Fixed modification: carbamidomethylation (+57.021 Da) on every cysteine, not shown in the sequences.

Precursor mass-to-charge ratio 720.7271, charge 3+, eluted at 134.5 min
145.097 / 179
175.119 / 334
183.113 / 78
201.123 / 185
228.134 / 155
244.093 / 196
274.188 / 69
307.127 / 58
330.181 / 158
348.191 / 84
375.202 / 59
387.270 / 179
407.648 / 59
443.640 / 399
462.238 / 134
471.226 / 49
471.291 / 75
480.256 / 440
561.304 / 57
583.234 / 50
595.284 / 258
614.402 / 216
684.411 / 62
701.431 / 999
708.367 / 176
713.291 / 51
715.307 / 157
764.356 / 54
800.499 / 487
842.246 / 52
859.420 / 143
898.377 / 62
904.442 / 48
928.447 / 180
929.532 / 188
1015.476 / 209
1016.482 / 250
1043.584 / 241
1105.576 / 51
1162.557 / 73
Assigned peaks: {"y6": 701.431, "y7": 800.499, "y1": 175.119, "y9": 1043.584, "y5": 614.402, "NE internal": 244.093, "b2": 201.123, "y3": 387.270, "b3-H2O": 330.181, "VQ internal": 228.134, "SFVQ internal": 462.238, "b3": 348.191, "b2-H2O": 183.113, "y2": 274.188, "FVQ internal": 375.202}
Candidate peptides:
1. ISFVQVSEGGLNEVSNILVR (confidence 0.99)
Modified residues: none
Elemental formula: C95H158N26O31
Precursor mass error: +0.4 ppm
Bond coverage: 9 of 19
Observed mass: 2159.159 Da
Termini: one end was not made by the enzyme
Residues the ladder does not order: I1-S2, V4-L11, N12-E13, N16-I17

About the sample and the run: Conditions of this sample: organism: Bdellovibrio bacteriovorus; material: cells; extract: whole cell extract; method: Q Exactive, HCD, 120 min gradient. The digesting enzyme was trypsin. Precursor fragmentation: HCD.